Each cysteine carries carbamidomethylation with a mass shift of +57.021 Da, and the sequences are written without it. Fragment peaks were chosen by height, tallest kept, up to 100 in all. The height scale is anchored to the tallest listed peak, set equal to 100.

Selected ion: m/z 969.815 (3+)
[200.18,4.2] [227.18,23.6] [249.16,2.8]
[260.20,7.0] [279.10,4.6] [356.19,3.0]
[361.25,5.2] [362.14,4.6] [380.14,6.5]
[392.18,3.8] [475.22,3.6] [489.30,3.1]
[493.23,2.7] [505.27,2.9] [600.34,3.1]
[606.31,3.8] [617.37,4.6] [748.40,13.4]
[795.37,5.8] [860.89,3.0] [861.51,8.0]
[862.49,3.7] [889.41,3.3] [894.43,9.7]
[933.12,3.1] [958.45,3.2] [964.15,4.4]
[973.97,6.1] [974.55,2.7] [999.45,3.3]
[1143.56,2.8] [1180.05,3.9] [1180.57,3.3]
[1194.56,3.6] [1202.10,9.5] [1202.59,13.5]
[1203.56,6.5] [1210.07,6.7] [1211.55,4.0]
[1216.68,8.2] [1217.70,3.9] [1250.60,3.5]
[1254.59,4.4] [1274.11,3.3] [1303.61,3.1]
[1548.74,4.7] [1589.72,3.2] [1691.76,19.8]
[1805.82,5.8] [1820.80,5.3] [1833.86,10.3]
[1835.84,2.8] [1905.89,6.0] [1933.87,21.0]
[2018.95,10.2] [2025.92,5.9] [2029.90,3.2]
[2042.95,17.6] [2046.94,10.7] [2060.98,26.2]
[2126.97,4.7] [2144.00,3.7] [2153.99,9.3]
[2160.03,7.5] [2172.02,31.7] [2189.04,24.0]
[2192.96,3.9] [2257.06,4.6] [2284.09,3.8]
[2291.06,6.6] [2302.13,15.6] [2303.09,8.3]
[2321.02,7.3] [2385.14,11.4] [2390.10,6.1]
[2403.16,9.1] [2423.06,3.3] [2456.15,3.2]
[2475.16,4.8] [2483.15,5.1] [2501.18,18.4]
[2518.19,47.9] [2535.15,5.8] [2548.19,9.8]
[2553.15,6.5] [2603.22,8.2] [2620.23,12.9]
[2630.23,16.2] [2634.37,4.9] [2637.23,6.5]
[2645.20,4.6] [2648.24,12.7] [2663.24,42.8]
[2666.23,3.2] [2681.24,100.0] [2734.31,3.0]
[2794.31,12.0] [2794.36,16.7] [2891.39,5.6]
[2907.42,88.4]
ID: LLYDTLQNILMGYDNQIIMQQTLK, carrying a calcium ion in place of two protons (+37.947 Da) at an undetermined site [90%]
Source protein: Biotin carboxylase (SMACR_09567, A0A8S8ZG96) | Organism: Sordaria macrospora | Neutral mass: 2906.423 Da
Assigned peaks: 227.18 (b2), 260.20 (y2), 279.10 (internal YD), 356.19 (internal LQN), 361.25 (y3), 362.14 (internal YDT-H2O), 380.14 (internal YDT), 392.18 (internal LYD), 489.30 (y4), 493.23 (internal LYDT), 505.27 (b4), 600.34 (y5-NH3), 606.31 (b5), 617.37 (y5), 748.40 (y6), 795.37 (y13++), 860.89 (y14++), 894.43 (y22+++), 964.15 (parent-NH3+++), 973.97 (y16++), 974.55 (y8), 1202.10 (y20++), 1216.68 (y10), 1250.60 (y21-H2O++), 1589.72 (y13), 1691.76 (b14), 1805.82 (b15), 1833.86 (y15), 1933.87 (b16), 2018.95 (a17), 2029.90 (b17-NH3), 2042.95 (y17-H2O), 2046.94 (b17), 2060.98 (y17), 2160.03 (b18), 2172.02 (y18-NH3), 2189.04 (y18), 2284.09 (y19-H2O), 2291.06 (b19), 2302.13 (y19), 2385.14 (y20-H2O), 2403.16 (y20), 2501.18 (y21-NH3), 2518.19 (y21), 2630.23 (b22-H2O), 2648.24 (b22), 2663.24 (y22-H2O), 2681.24 (y22), 2794.36 (y23), 2907.42 (parent)

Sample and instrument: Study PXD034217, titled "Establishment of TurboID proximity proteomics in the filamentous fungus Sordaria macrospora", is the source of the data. The origin of the sample is Sordaria macrospora. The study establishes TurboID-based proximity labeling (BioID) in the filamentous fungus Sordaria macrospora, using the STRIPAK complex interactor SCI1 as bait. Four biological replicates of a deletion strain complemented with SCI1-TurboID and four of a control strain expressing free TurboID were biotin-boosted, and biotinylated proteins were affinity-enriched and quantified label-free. Sample details: material: mycelium; medium: Sordaria Westergaard's medium with 50 nM biotin and 40 mg/L arginine; time: 4 days growth; treatment: biotin boost 10 µM, 30 min; extract: biotin affinity purification (Strep-Tactin). The digesting enzyme was trypsin. The measurements were made on Q Exactive HF. These are deconvoluted peaks, so an ion of higher charge, the precursor included, can appear at its 1+ m/z.